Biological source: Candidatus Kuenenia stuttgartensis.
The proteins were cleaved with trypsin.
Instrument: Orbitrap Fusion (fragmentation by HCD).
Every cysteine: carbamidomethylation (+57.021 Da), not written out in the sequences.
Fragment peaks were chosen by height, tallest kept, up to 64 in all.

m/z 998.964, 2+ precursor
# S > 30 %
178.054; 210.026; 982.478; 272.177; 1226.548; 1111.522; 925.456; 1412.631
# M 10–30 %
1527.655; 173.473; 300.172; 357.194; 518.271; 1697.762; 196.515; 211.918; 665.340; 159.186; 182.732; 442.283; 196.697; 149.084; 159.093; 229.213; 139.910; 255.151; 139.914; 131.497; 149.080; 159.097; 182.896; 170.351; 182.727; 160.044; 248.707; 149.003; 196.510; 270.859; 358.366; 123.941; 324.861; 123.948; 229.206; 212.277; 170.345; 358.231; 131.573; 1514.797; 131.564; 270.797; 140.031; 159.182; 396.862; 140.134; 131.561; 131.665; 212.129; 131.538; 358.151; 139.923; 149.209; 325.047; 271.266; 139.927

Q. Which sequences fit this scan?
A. {"WLGLDWDEGPYFQSQR": "confident"}

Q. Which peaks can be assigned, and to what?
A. imm W 159.093, a(2)+ 272.177, b(2)+ 300.172, b(3)+ 357.194, y(4)+ 518.271, y(5)+ 665.340, y(7)+ 925.456, y(8)+ 982.478, y(9)+ 1111.522, y(10)+ 1226.548, y(11)+ 1412.631, y(12)+ 1527.655, y(14)+ 1697.762

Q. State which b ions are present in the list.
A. b2 and b3.

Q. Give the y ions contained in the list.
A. y4, y5, y7, y8, y9, y10, y11, y12 and y14.

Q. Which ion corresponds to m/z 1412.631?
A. The ion y(11)+ gives the peak at m/z 1412.631; it corresponds to the last 11 residues (WDEGPYFQSQR), charge 1+.

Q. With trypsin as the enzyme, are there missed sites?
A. Count: 0.